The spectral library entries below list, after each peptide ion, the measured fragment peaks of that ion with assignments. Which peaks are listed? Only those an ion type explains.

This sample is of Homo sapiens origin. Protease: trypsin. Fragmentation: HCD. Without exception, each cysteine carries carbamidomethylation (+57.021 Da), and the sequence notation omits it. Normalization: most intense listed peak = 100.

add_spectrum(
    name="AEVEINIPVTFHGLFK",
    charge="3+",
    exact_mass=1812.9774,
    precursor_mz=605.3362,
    MZ=[169.134,173.093,183.114,197.129,200.140,201.088,201.124,211.109,228.135,229.119,294.183,300.156,339.168,341.219,342.204,357.178,429.199,455.241,456.247,464.289,514.293,523.297,582.306,601.348,639.325,748.417,849.465,948.534,1027.576,1045.587],
    h=[17,53,15,22,23,71,20,10,43,31,6,10,32,5,5,20,6,7,12,16,6,25,9,17,7,11,30,8,11,100],
    ion=["int PV-CO","a2","int VT-H2O","int PV","int IN-CO","b2","int VT","int EV-H2O","int IN","int EV","y2","b3","int EIN-H2O","int INI","int VEI","int EIN","b4","int FHGL","int VEIN","y4","y9-H2O 2+","y9 2+","int PVTFH","y5","int PVTFHG","y6","y7","y8","y9-H2O","y9"]
)
Confidence: 0.99